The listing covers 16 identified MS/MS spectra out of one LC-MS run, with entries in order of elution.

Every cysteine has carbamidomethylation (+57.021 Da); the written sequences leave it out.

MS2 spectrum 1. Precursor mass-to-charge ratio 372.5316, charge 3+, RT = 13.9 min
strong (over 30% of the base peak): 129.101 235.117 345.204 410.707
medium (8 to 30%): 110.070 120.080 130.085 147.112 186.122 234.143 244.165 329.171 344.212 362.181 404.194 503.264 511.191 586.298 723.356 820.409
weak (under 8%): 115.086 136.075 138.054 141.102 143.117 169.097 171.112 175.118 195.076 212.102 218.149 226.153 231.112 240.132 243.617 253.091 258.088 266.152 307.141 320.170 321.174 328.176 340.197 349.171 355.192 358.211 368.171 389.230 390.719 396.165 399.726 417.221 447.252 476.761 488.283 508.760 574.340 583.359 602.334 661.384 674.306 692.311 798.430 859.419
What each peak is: 147.112 is y1, 218.149 is y2, 447.252 is y5, 661.384 is y7, 399.726 is y8²⁺, 508.760 is y10²⁺, 171.112 is b2, 129.101 is y1-H2O, 130.085 is y1-NH3, 390.719 is y8-H2O²⁺, 476.761 is y10-CH4SO²⁺, 143.117 is a2, 110.070 is immonium H
Proposed peptides:
* VAM(ox)HTIAGTAK, 0.90
Modified residues: oxidation on M3
Elemental formula: C47H82N14O15S
Theoretical neutral mass: 1114.5805 Da
Backbone bonds with an ion: 7 of 10
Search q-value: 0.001
Observed mass: 1114.573 Da

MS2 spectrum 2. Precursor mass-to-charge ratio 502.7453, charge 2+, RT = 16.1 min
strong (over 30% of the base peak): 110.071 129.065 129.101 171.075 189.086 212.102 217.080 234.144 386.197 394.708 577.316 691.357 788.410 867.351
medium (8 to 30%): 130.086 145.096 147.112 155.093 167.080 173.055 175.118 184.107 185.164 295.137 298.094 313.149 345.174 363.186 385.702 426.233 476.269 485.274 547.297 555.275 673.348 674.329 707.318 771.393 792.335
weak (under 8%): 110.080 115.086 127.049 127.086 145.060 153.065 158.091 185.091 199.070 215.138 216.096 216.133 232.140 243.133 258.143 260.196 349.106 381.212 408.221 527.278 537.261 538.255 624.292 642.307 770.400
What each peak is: 147.112 is y1, 234.144 is y2, 363.186 is y3, 476.269 is y4, 577.316 is y5, 691.357 is y6, 788.410 is y7, 394.708 is y7²⁺, 217.080 is b2, 642.307 is b6, 129.101 is y1-H2O, 130.086 is y1-NH3, 216.133 is y2-H2O, 345.174 is y3-H2O, 673.348 is y6-H2O, 674.329 is y6-NH3, 770.400 is y7-H2O, 385.702 is y7-H2O²⁺, 386.197 is y7-NH3²⁺, 199.070 is b2-H2O, 624.292 is b6-H2O, 189.086 is a2, 184.107 is int PN-CO, 212.102 is int PN, 215.138 is int TL, 216.096 is int NT, 243.133 is int LE, 295.137 is int PNT-H2O, 313.149 is int PNT, 426.233 is int PNTL, 555.275 is int PNTLE
Proposed peptides:
* TDPNTLESK, 0.99
Modified residues: none
Elemental formula: C41H69N11O18
Theoretical neutral mass: 1003.4822 Da
Backbone bonds with an ion: 7 of 8
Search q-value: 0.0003
Observed mass: 1003.476 Da

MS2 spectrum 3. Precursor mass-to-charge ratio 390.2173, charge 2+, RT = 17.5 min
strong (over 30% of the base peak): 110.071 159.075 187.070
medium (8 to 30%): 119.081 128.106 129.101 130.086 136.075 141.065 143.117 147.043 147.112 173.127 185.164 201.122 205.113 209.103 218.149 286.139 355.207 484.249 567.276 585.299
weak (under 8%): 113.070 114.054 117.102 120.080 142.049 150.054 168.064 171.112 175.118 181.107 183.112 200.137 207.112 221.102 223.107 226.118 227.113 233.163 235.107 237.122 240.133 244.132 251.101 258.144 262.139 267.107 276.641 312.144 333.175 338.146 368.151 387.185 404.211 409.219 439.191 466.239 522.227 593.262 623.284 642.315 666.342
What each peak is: 147.112 is y1, 262.139 is y2, 333.175 is y3, 404.211 is y4, 567.276 is y5, 666.342 is y6, 129.101 is y1-H2O, 130.086 is y1-NH3, 387.185 is y4-NH3, 185.164 is a2, 136.075 is immonium Y
Proposed peptides:
* IVYAADK, 0.95
Modified residues: none
Elemental formula: C36H58N8O11
Theoretical neutral mass: 778.4225 Da
Backbone bonds with an ion: 6 of 6
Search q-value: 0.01
Observed mass: 778.420 Da

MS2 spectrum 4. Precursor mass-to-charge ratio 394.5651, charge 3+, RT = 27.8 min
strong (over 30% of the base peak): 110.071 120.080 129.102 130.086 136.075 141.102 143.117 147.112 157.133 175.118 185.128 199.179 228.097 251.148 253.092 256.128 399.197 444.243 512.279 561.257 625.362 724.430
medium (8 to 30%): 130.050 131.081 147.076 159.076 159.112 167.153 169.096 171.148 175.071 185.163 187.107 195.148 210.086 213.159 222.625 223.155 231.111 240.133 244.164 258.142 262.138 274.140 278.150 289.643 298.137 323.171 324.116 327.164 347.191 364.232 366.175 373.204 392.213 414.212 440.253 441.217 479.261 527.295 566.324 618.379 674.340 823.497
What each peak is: 147.112 is y1, 262.138 is y2, 399.197 is y3, 512.279 is y4, 625.362 is y5, 724.430 is y6, 823.497 is y7, 185.128 is b2, 129.102 is y1-H2O, 130.086 is y1-NH3, 157.133 is a2, 244.164 is a3, 256.128 is int SSV-H2O, 274.140 is int SSV, 364.232 is int IIH, 366.175 is int IHD, 373.204 is int SSVV, 479.261 is int IIHD, 110.071 is immonium H
Proposed peptides:
* IASSVVIIHDK, 0.99
Modified residues: none
Elemental formula: C53H92N14O16
Theoretical neutral mass: 1180.6816 Da
Backbone bonds with an ion: 8 of 10
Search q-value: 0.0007
Observed mass: 1180.673 Da

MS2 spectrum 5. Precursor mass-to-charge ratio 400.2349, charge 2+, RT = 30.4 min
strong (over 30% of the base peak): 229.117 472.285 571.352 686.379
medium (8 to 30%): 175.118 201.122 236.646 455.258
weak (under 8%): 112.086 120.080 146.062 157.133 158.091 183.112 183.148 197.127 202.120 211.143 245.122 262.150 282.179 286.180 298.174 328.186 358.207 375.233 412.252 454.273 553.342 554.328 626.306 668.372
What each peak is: 175.118 is y1, 262.150 is y2, 375.233 is y3, 472.285 is y4, 236.646 is y4²⁺, 571.352 is y5, 286.180 is y5²⁺, 686.379 is y6, 229.117 is b2, 328.186 is b3, 158.091 is y1-NH3, 245.122 is y2-NH3, 358.207 is y3-NH3, 454.273 is y4-H2O, 455.258 is y4-NH3, 553.342 is y5-H2O, 554.328 is y5-NH3, 668.372 is y6-H2O, 201.122 is a2, 183.148 is int PL-CO, 197.127 is int VP, 211.143 is int PL, 298.174 is int PLS, 112.086 is immonium R-NH3
Proposed peptides:
* IDVPLSR, 0.99
Modified residues: none
Elemental formula: C35H62N10O11
Theoretical neutral mass: 798.4600 Da
Backbone bonds with an ion: 6 of 6
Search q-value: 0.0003
Observed mass: 798.455 Da

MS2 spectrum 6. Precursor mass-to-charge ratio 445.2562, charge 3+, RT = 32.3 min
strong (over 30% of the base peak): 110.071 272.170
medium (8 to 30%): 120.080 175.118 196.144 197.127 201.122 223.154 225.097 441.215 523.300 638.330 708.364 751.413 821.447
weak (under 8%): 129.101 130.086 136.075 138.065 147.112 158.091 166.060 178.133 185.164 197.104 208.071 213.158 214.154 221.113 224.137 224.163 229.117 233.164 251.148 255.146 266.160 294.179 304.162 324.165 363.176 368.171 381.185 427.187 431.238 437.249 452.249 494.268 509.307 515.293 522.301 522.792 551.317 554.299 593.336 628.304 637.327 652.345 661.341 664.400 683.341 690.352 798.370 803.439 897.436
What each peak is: 175.118 is y1, 272.170 is y2, 515.293 is y4, 652.345 is y5, 158.091 is y1-NH3, 255.146 is y2-NH3, 224.137 is b2-H2O, 452.249 is b4-H2O, 551.317 is b5-H2O, 664.400 is b6-H2O, 522.792 is b9-H2O²⁺, 214.154 is a2, 185.164 is int VL-CO, 201.122 is int LD-CO, 213.158 is int VL, 223.154 is int LH-CO, 229.117 is int LD, 251.148 is int LH, 266.160 is int HK, 381.185 is int HKD, 110.071 is immonium H
Proposed peptides:
* QLLDVLHKDPR, 0.90
Modified residues: none
Elemental formula: C59H100N18O17
Theoretical neutral mass: 1332.7514 Da
Backbone bonds with an ion: 4 of 10
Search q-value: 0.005
Observed mass: 1332.747 Da

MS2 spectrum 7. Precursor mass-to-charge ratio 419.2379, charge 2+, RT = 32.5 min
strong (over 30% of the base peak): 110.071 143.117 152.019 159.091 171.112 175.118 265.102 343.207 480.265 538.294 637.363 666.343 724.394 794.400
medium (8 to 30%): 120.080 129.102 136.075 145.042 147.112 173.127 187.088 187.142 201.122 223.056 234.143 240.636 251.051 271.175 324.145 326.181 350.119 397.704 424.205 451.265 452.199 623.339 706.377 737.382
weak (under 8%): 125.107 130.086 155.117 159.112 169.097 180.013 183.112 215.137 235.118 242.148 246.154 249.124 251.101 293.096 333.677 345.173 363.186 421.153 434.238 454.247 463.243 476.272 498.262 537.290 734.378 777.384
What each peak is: 147.112 is y1, 234.143 is y2, 363.186 is y3, 476.272 is y4, 623.339 is y5, 724.394 is y6, 215.137 is b2, 129.102 is y1-H2O, 130.086 is y1-NH3, 345.173 is y3-H2O, 706.377 is y6-H2O, 187.142 is a2, 120.080 is immonium F
Proposed peptides:
* ITFLESK, 0.90
Modified residues: none
Elemental formula: C39H64N8O12
Theoretical neutral mass: 836.4644 Da
Backbone bonds with an ion: 6 of 6
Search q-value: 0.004
Observed mass: 836.461 Da

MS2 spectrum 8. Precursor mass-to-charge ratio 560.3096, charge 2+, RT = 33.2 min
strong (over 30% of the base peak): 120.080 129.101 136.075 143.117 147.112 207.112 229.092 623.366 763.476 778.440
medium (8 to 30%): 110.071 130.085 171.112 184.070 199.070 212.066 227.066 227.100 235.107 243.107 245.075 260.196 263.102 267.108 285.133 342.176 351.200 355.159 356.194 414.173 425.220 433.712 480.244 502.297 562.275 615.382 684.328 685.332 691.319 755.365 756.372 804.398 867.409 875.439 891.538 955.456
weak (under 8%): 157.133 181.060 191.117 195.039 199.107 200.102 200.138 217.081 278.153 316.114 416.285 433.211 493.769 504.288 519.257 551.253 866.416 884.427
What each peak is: 147.112 is y1, 260.196 is y2, 502.297 is y4, 615.382 is y5, 778.440 is y6, 229.092 is b2, 342.176 is b3, 129.101 is y1-H2O, 130.085 is y1-NH3, 212.066 is b2-NH3, 356.194 is int LNQ, 519.257 is int YLNQ, 136.075 is immonium Y
Proposed peptides:
* NNLYLNQIK, 0.99
Modified residues: none
Elemental formula: C50H82N14O15
Theoretical neutral mass: 1118.6084 Da
Backbone bonds with an ion: 6 of 8
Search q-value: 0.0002
Observed mass: 1118.605 Da
Likely interfering peptide: EDAIEHFMK, charge 2, m/z 560.26; its peaks: 245.075 is b2, 278.153 is y2, 316.114 is b3, 425.220 is y3, 562.275 is y4, 691.319 is y5, 875.439 is y7

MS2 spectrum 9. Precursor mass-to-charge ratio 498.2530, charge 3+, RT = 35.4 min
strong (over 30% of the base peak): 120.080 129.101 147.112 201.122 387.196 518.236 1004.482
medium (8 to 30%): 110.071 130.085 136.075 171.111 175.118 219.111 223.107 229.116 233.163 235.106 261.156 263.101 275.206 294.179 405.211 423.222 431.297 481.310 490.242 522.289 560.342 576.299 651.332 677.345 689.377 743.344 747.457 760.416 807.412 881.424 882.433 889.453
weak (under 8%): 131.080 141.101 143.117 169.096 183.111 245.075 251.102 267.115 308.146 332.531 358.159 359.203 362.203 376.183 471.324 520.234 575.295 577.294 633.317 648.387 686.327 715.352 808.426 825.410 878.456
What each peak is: 147.112 is y1, 294.179 is y2, 423.222 is y3, 522.289 is y4, 651.332 is y5, 807.412 is y7, 878.456 is y8, 387.196 is b3, 518.236 is b4, 308.146 is b5²⁺, 686.327 is b6, 743.344 is b7, 129.101 is y1-H2O, 130.085 is y1-NH3, 405.211 is y3-H2O, 633.317 is y5-H2O, 359.203 is a3, 490.242 is a4, 715.352 is a7, 358.159 is int EVE, 376.183 is int VEF, 120.080 is immonium F
Proposed peptides:
* RTEMPAGVEVEFK, 0.99
Modified residues: none
Elemental formula: C65H105N17O21S
Theoretical neutral mass: 1491.7392 Da
Backbone bonds with an ion: 10 of 12
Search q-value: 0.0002
Observed mass: 1491.737 Da

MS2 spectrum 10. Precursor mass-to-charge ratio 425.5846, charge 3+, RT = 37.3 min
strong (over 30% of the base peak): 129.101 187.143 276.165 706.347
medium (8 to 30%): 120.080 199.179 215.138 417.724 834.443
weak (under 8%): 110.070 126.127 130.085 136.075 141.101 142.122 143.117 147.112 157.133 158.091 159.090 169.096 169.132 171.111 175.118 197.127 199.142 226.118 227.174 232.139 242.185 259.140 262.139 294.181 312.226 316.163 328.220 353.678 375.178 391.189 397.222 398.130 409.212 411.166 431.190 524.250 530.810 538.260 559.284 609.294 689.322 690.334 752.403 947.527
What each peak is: 175.118 is y1, 276.165 is y2, 391.189 is y3, 538.260 is y4, 609.294 is y5, 706.347 is y6, 353.678 is y6²⁺, 834.443 is y7, 417.724 is y7²⁺, 947.527 is y8, 530.810 is y9²⁺, 215.138 is b2, 328.220 is b3, 158.091 is y1-NH3, 259.140 is y2-NH3, 689.322 is y6-NH3, 409.212 is y7-NH3²⁺, 197.127 is b2-H2O, 187.143 is a2, 141.101 is int PA-CO, 169.096 is int PA, 199.179 is int LL-CO, 227.174 is int LL, 242.185 is int IK, 316.163 is int PAF, 431.190 is int PAFD, 120.080 is immonium F
Proposed peptides:
* TLLIKPAFDTR, 0.99
Modified residues: none
Elemental formula: C59H99N15O16
Theoretical neutral mass: 1273.7394 Da
Backbone bonds with an ion: 9 of 10
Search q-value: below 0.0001
Observed mass: 1273.732 Da

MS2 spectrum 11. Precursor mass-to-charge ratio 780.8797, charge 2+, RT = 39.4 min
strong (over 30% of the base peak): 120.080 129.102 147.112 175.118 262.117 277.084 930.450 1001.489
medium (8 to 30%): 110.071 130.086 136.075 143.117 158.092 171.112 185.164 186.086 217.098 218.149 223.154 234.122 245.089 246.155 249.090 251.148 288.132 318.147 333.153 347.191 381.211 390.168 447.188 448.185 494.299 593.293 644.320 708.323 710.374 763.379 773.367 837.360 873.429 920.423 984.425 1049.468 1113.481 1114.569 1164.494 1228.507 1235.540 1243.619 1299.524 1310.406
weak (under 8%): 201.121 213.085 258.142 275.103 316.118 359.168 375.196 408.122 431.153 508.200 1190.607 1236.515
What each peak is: 147.112 is y1, 218.149 is y2, 381.211 is y3, 494.299 is y4, 710.374 is y6, 873.429 is y7, 930.450 is y8, 1001.489 is y9, 1114.569 is y10, 1243.619 is y11, 171.112 is b2, 318.147 is b3, 447.188 is b4, 129.102 is y1-H2O, 130.086 is y1-NH3, 201.121 is y2-NH3, 143.117 is a2, 390.168 is int M(ox)EL, 136.075 is immonium Y
Proposed peptides:
* AVM(ox)ELAGYTDIYAK, 0.99
Modified residues: oxidation on M3
Elemental formula: C70H109N15O23S
Theoretical neutral mass: 1559.7541 Da
Backbone bonds with an ion: 11 of 13
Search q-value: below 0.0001
Observed mass: 1559.745 Da
Likely interfering peptide: FNADEFEDM(ox)VAEK, charge 2, m/z 780.82; its peaks: 262.117 is b2, 333.153 is b3, 347.191 is y3, 593.293 is y5, 708.323 is y6, 837.360 is y7, 984.425 is y8

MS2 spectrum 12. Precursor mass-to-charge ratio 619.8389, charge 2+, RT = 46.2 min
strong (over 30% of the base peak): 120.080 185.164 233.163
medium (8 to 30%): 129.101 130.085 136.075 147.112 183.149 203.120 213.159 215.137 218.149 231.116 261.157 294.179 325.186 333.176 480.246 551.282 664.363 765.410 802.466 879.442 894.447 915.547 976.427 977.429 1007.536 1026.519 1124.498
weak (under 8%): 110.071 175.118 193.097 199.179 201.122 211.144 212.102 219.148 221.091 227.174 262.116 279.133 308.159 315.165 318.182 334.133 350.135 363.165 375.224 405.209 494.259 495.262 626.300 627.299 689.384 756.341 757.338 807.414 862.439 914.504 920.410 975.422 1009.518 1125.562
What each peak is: 147.112 is y1, 218.149 is y2, 333.176 is y3, 480.246 is y4, 551.282 is y5, 664.363 is y6, 765.410 is y7, 1026.519 is y9, 213.159 is b2, 129.101 is y1-H2O, 130.085 is y1-NH3, 201.122 is y2-NH3, 315.165 is y3-H2O, 185.164 is a2, 215.137 is int TL, 262.116 is int FN, 363.165 is int FNT, 120.080 is immonium F
Proposed peptides:
* IVFNTLAFDAK, 0.99
Modified residues: none
Elemental formula: C59H91N13O16
Theoretical neutral mass: 1237.6707 Da
Backbone bonds with an ion: 8 of 10
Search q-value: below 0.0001
Observed mass: 1237.663 Da
Likely interfering peptide: NPLIINSIIDK, charge 2, m/z 620.37; its peaks: 212.102 is b2, 325.186 is b3, 375.224 is y3, 689.384 is y6, 802.466 is y7, 915.547 is y8

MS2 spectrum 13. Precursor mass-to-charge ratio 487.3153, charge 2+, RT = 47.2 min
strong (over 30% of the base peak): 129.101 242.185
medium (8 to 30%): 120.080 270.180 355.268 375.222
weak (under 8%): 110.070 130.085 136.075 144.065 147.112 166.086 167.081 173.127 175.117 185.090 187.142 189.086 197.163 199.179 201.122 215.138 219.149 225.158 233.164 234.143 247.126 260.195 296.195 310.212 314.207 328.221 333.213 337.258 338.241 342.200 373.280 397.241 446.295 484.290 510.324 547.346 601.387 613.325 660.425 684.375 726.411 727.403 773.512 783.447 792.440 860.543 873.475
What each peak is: 147.112 is y1, 234.143 is y2, 333.213 is y3, 446.295 is y4, 547.346 is y5, 660.425 is y6, 773.512 is y7, 860.543 is y8, 201.122 is b2, 314.207 is b3, 129.101 is y1-H2O, 130.085 is y1-NH3, 215.138 is y4-NH3²⁺, 296.195 is b3-H2O, 510.324 is b5-H2O, 173.127 is a2
Proposed peptides:
* ISILTIVSK, 0.90
Modified residues: none
Elemental formula: C45H84N10O13
Theoretical neutral mass: 972.6219 Da
Backbone bonds with an ion: 8 of 8
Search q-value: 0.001
Observed mass: 972.616 Da

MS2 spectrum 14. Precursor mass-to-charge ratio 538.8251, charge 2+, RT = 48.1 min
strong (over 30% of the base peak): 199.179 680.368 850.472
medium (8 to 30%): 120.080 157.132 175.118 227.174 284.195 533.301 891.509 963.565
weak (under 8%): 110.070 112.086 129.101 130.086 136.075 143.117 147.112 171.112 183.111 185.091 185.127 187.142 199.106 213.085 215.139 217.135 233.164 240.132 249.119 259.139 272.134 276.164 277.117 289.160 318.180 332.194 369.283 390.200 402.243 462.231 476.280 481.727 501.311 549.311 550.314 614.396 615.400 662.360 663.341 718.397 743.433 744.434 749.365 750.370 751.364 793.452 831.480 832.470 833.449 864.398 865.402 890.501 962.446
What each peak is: 175.118 is y1, 276.164 is y2, 476.280 is y4, 533.301 is y5, 680.368 is y6, 793.452 is y7, 850.472 is y8, 963.565 is y9, 227.174 is b2, 284.195 is b3, 259.139 is y2-NH3, 662.360 is y6-H2O, 663.341 is y6-NH3, 832.470 is y8-H2O, 833.449 is y8-NH3, 199.179 is a2, 143.117 is int IG-CO, 171.112 is int IG, 187.142 is int IT-CO, 215.139 is int IT, 318.180 is int GLF, 112.086 is immonium R-NH3, 120.080 is immonium F
Proposed peptides:
* IIGLFGSITR, 0.99
Modified residues: none
Elemental formula: C50H85N13O13
Theoretical neutral mass: 1075.6390 Da
Backbone bonds with an ion: 8 of 9
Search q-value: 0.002
Observed mass: 1075.636 Da
Likely interfering peptide: AIFEIVLNR, charge 2, m/z 537.82; its peaks: 185.127 is b2, 289.160 is y2, 332.194 is b3, 402.243 is y3, 501.311 is y4, 614.396 is y5, 743.433 is y6, 890.501 is y7

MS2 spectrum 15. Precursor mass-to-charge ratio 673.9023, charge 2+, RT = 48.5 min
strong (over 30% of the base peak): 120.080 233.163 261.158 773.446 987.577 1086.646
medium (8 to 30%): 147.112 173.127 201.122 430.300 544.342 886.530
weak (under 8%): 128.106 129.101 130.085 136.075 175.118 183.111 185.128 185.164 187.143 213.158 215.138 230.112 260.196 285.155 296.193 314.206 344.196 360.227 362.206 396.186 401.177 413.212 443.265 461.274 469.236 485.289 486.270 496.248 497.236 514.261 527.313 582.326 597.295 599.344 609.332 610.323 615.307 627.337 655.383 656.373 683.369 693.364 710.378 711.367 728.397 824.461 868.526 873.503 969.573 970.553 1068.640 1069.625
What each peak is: 147.112 is y1, 260.196 is y2, 430.300 is y4, 544.342 is y5, 773.446 is y7, 886.530 is y8, 987.577 is y9, 1086.646 is y10, 261.158 is b2, 360.227 is b3, 461.274 is b4, 129.101 is y1-H2O, 130.085 is y1-NH3, 527.313 is y5-NH3, 868.526 is y8-H2O, 969.573 is y9-H2O, 970.553 is y9-NH3, 485.289 is y9-H2O²⁺, 1068.640 is y10-H2O, 1069.625 is y10-NH3, 443.265 is b4-H2O, 233.163 is a2, 173.127 is int VT-CO, 183.111 is int VT-H2O, 185.164 is int LV-CO, 187.143 is int TL-CO, 201.122 is int VT, 213.158 is int LV, 215.138 is int TL, 230.112 is int TQ, 285.155 is int NGL, 296.193 is int LVT-H2O, 314.206 is int LVT, 401.177 is int TQNG, 413.212 is int QNGL, 120.080 is immonium F
Proposed peptides:
* FLVTLTQNGLIK, 0.99
Modified residues: none
Elemental formula: C63H107N15O17
Theoretical neutral mass: 1345.7969 Da
Backbone bonds with an ion: 8 of 11
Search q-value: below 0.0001
Observed mass: 1345.790 Da

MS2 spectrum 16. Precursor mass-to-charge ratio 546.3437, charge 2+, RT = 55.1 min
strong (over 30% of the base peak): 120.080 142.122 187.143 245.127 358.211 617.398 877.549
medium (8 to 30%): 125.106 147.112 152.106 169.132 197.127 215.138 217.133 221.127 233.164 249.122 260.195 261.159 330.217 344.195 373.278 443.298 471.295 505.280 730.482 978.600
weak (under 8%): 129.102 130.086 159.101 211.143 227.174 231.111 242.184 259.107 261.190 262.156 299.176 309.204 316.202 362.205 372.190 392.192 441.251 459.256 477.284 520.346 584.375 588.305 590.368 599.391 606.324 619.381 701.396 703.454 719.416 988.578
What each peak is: 147.112 is y1, 260.195 is y2, 373.278 is y3, 520.346 is y4, 617.398 is y5, 309.204 is y5²⁺, 730.482 is y6, 877.549 is y7, 978.600 is y8, 215.138 is b2, 362.205 is b3, 129.102 is y1-H2O, 130.086 is y1-NH3, 242.184 is y2-H2O, 197.127 is b2-H2O, 344.195 is b3-H2O, 701.396 is b6-H2O, 187.143 is a2, 211.143 is int LP, 217.133 is int PF-CO, 221.127 is int TF-CO, 227.174 is int IL, 231.111 is int TF-H2O, 233.164 is int FL-CO, 245.127 is int PF, 249.122 is int TF, 261.159 is int FL, 358.211 is int FLP, 459.256 is int TFLP, 471.295 is int LPFI, 505.280 is int FLPF, 120.080 is immonium F
Proposed peptides:
* LTFLPFILK, 0.98
Modified residues: none
Elemental formula: C57H90N10O11
Theoretical neutral mass: 1090.6791 Da
Backbone bonds with an ion: 8 of 8
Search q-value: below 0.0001
Observed mass: 1090.673 Da

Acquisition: The sample was digested using trypsin. Data were collected with HCD fragmentation on Orbitrap Exploris 480.